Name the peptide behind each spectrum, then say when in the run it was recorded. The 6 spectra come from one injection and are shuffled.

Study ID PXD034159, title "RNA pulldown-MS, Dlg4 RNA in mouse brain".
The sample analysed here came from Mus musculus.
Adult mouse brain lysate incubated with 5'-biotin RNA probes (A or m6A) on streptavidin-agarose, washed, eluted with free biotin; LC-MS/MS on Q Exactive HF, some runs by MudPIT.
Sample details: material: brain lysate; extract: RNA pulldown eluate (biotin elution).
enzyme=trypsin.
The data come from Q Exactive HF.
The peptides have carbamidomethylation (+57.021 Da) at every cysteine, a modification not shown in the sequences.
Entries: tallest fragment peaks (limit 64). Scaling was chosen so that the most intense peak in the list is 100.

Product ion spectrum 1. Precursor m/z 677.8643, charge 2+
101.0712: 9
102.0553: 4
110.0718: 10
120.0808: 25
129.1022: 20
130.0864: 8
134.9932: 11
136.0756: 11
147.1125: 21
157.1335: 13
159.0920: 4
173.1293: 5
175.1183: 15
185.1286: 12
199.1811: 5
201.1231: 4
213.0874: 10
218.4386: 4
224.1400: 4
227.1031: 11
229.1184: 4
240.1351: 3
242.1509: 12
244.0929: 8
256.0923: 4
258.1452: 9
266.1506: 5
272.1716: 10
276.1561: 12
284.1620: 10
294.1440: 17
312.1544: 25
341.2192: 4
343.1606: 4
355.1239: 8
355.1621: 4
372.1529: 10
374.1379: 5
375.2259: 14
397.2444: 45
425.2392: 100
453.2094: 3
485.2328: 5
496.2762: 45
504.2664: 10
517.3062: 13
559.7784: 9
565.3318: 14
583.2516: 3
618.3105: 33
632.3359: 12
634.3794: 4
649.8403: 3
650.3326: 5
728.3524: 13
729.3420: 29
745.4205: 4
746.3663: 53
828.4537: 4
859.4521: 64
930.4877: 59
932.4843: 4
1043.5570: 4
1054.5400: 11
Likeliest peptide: (pyro)-QSILAIQNEVEK
Assignment confidence: very high, 99%
Other candidates: n/a
Peak assignments:
b4	425.2392
y7	859.4521
y8	930.4877
y6	746.3663
b5	496.2762
a4	397.2444
y5	618.3105
y6-NH3	729.3420
b3	312.1544
y1	147.1125
y1-H2O	129.1022
b3-H2O	294.1440
y3	375.2259
y6-H2O	728.3524
int(LA-CO)	157.1335
int(IQ)	242.1509
y2	276.1561
int(LA)	185.1286
int(QNE)	372.1529
y4	504.2664
a3	284.1620
y2-H2O	258.1452
immonium Q	101.0712
int(NE)	244.0929
y1-NH3	130.0864
int(SI-CO)	173.1293
int(IQNE)	485.2328
int(EV)	229.1184
immonium E	102.0553
int(SI)	201.1231
int(NEV)	343.1606
RT: 53.6 min

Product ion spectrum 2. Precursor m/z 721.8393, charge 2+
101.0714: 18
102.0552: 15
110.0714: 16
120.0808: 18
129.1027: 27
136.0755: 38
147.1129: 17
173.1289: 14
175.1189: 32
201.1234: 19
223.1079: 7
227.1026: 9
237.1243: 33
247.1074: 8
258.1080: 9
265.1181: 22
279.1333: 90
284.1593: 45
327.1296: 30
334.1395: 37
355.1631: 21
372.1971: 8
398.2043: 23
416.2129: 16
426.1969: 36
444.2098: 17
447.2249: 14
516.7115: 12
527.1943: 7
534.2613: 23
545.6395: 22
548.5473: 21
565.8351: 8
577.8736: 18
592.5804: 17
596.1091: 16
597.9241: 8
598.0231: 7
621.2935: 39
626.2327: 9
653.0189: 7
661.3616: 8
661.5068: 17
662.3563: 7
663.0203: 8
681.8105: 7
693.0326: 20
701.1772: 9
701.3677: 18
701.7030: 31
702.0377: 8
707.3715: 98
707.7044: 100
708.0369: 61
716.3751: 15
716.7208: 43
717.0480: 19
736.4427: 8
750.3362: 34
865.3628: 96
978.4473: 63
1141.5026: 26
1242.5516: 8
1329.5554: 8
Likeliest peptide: LSTYLDESGSQSR
Assignment confidence: very high, 99%
Other candidates: n/a
Peak assignments:
y8	865.3628
y9	978.4473
b3-H2O	284.1593
y6	621.2935
immonium Y	136.0755
y7	750.3362
y1	175.1189
y10	1141.5026
y5	534.2613
b2	201.1234
immonium Q	101.0714
immonium E	102.0552
a2	173.1289
b4-H2O	447.2249
y3-H2O	372.1971
y11	1242.5516
RT: 29.0 min

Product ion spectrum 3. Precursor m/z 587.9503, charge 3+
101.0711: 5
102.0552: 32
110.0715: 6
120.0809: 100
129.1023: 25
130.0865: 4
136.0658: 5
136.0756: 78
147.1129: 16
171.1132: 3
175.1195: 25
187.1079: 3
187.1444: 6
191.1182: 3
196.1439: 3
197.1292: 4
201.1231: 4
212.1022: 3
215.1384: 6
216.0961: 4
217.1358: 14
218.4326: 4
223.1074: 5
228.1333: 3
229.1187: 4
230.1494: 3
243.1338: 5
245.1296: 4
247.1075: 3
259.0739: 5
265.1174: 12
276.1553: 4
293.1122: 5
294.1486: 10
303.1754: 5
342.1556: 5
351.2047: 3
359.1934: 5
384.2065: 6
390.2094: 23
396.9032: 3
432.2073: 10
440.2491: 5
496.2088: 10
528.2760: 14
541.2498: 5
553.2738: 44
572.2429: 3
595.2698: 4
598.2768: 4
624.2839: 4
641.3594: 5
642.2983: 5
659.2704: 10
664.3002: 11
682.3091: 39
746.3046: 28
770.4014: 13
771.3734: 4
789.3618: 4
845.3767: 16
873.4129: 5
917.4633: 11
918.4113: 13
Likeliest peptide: KNEGVIEFVSYSDM(ox)K
Assignment confidence: very high, 99%
Other candidates: n/a
Peak assignments:
immonium F	120.0809
immonium Y	136.0756
y6-CH4SO	682.3091
immonium E	102.0552
y6	746.3046
y1-H2O	129.1023
y7	845.3767
y1	147.1129
b5	528.2760
b7	770.4014
b8	917.4633
y2	294.1486
y4	496.2088
y4-CH4SO	432.2073
y5	659.2704
int(IE-CO)	215.1384
int(IE)	243.1338
b6	641.3594
y5-CH4SO	595.2698
y1-NH3	130.0865
y2-CH4SO	230.1494
int(VS)	187.1079
Another precursor seems to contribute: FAQHGTFEYEYSQR (3+, m/z 588.27): y1 175.1195, y2 303.1754, y3 390.2094, b5 541.2498, y4 553.2738, b6 642.2983, b8 918.4113
RT: 42.9 min

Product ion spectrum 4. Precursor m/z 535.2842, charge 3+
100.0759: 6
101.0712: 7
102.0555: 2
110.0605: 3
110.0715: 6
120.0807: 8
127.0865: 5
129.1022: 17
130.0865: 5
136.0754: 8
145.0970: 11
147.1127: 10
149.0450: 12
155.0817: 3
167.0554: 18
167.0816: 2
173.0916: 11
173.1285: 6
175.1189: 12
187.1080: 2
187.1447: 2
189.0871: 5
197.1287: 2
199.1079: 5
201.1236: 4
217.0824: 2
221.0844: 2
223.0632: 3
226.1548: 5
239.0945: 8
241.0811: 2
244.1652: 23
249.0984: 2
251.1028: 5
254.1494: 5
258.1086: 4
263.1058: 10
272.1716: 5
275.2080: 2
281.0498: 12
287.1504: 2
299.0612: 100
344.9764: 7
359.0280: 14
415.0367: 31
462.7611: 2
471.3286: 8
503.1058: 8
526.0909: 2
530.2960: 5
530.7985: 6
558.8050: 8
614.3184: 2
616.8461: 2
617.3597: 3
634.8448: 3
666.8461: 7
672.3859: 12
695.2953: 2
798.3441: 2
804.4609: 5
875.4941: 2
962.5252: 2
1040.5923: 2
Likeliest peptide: ATVSEGPSASVM(ox)PVKK
Assignment confidence: very high, 99%
Other candidates: n/a
Peak assignments:
a3	244.1652
y1-H2O	129.1022
a2	145.0970
b2	173.0916
y1	147.1127
y11²⁺	558.8050
y4	471.3286
y13²⁺	666.8461
y10²⁺+i	530.7985
y7	804.4609
y10²⁺	530.2960
b3-H2O	254.1494
y1-NH3	130.0865
b2-H2O	155.0817
y13-CH4SO²⁺	634.8448
y2	275.2080
y9	962.5252
immonium E	102.0555
y12-H2O²⁺	614.3184
y8	875.4941
RT: 22.2 min

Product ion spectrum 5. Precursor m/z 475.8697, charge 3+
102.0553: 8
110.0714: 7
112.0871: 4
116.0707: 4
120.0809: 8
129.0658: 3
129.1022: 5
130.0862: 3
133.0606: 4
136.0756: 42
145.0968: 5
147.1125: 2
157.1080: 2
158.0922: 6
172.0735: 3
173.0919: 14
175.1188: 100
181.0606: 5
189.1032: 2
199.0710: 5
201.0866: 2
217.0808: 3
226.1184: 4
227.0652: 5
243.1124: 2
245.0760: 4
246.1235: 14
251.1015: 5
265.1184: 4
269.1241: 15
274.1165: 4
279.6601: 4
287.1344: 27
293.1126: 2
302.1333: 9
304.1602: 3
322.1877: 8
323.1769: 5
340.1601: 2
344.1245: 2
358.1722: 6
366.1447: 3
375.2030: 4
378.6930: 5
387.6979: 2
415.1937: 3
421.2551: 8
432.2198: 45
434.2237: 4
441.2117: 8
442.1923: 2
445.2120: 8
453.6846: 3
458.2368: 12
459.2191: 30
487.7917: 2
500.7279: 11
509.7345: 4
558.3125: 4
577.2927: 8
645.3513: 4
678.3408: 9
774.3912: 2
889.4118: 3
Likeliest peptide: EDYEDESHVFR
Assignment confidence: very high, 99%
Other candidates: n/a
Peak assignments:
y1	175.1188
immonium Y	136.0756
y8-H2O²⁺	500.7279
y7²⁺	445.2120
y3	421.2551
immonium F	120.0809
a1	102.0553
y2	322.1877
immonium H	110.0714
y1-NH3	158.0922
y5²⁺	323.1769
b2-H2O	227.0652
y6-H2O²⁺	378.6930
y8²⁺	509.7345
immonium R-NH3	112.0871
y4²⁺	279.6601
y5	645.3513
y4	558.3125
int(YE-CO)	265.1184
b2	245.0760
y7	889.4118
a2	217.0808
y6	774.3912
int(YE)	293.1126
y6²⁺	387.6979
y1-H2O	157.1080
y8³⁺	340.1601
RT: 29.3 min

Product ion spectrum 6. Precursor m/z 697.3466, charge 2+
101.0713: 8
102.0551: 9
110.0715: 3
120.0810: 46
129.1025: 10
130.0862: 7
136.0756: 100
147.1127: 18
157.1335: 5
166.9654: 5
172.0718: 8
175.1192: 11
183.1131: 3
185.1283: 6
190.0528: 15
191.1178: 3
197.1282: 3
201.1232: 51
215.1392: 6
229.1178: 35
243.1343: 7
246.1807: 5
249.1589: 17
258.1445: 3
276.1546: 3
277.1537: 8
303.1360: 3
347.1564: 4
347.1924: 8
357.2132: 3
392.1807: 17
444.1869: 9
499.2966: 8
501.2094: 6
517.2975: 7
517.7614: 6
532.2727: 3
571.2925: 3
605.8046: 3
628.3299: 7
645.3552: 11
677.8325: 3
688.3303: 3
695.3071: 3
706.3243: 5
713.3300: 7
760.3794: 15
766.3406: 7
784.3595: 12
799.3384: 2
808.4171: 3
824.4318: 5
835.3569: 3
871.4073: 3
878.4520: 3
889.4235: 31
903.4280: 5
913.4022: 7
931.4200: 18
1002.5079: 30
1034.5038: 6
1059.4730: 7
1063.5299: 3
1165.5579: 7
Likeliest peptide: DLYLEDQGLAEK
Assignment confidence: very high, 99%
Other candidates: n/a
Peak assignments:
immonium Y	136.0756
a2	201.1232
b2	229.1178
y8	889.4235
y9	1002.5079
y1	147.1127
b3	392.1807
int(LY-CO)	249.1589
y7	760.3794
y6	645.3552
y1-H2O	129.1025
immonium E	102.0551
y3	347.1924
immonium Q	101.0713
int(LY)	277.1537
y5	517.2975
y6-NH3	628.3299
int(LE)	243.1343
y1-NH3	130.0862
int(LA)	185.1283
int(LE-CO)	215.1392
int(LA-CO)	157.1335
y2	276.1546
y8-H2O	871.4073
y2-H2O	258.1445
RT: 41.7 min